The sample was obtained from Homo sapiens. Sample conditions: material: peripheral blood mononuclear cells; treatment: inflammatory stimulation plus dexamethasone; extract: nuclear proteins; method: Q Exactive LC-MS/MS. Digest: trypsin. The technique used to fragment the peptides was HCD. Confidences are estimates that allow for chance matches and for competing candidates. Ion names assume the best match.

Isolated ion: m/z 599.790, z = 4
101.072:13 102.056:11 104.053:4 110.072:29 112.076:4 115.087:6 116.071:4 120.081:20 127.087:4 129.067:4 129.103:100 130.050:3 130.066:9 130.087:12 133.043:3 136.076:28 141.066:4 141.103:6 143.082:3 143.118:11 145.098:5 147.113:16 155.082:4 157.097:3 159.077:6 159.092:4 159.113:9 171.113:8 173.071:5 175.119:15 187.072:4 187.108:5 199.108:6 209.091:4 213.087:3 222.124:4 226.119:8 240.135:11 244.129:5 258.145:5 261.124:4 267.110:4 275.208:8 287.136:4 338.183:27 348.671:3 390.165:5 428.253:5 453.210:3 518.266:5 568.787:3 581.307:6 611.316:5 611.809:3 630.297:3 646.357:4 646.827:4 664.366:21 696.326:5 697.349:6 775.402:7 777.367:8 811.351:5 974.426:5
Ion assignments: 175.119 [y1], 338.183 [y2], 453.210 [y3], 581.307 [y4], 696.326 [y5], 348.671 [y5++], 811.351 [y6], 974.426 [y7], 187.108 [b2], 159.113 [a2], 102.056 [Imm-E], 110.072 [Imm-H], 136.076 [Imm-Y]
Rank 1: VSPTGEKVTHTGQ[+0.9840]VYDDKDYR
Assignment confidence: good
Alternatives: VSPTGEKVTHTGQVYDDKDYR as its M+1 isotope [speculative]
Modified residues: deamidation on Q13
Theoretical neutral mass: 2395.1292 Da
Explained intensity: 27%
Species: Homo sapiens